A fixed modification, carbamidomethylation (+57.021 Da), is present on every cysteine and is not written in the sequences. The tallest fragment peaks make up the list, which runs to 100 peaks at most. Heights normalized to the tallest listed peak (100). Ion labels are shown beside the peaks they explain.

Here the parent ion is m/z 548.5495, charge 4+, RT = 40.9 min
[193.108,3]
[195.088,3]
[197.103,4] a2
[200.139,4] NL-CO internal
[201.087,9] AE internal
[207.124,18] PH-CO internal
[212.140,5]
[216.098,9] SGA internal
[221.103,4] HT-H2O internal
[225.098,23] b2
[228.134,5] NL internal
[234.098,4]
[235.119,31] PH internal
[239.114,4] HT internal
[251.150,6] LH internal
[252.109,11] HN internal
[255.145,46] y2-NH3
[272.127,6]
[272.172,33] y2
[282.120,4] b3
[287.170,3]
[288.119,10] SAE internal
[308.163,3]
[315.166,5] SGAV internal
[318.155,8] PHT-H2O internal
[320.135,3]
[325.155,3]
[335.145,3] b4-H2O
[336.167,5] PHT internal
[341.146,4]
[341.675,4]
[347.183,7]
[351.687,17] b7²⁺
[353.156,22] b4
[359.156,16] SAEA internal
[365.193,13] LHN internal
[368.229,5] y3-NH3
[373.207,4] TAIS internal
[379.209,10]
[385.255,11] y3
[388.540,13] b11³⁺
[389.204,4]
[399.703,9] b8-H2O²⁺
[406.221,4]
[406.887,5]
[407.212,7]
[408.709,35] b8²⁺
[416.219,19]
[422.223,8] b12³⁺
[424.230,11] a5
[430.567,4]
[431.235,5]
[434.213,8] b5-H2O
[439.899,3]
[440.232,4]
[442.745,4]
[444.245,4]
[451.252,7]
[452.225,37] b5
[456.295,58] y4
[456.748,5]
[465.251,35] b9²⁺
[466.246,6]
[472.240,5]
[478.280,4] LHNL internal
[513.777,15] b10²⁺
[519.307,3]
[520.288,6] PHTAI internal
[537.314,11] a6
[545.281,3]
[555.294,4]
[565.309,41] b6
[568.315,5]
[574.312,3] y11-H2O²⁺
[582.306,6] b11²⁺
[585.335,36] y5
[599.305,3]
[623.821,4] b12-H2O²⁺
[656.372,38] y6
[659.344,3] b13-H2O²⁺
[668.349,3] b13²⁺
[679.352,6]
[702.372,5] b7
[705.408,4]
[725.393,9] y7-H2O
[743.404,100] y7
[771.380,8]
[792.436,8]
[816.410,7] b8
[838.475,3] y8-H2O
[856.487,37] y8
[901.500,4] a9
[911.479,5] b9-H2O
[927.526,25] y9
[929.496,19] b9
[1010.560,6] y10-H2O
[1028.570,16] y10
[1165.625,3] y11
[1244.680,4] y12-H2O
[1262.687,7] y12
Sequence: HSGAVLHNLPHTAISAEALPR (confidence 99%)
Theoretical neutral mass: 2190.1658 Da
Explained intensity: 84%
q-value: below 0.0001
Organism: Leishmania mexicana
Neutral mass: 2190.169 Da
Order not shown by the fragments: H1-S2, P20-R21

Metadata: Organism: Leishmania mexicana MHOM/GT/2001/U1103. Sample conditions: strain: MHOM/GT/2001/U1103 Cas9 T7; material: flagellar skeletons (axonemes) of promastigotes; genotype: parental (Cas9 T7); extract: detergent- and salt-insoluble flagellar skeleton fraction. Proteins were digested with trypsin. Tandem mass spectra were obtained on Q Exactive by means of HCD fragmentation.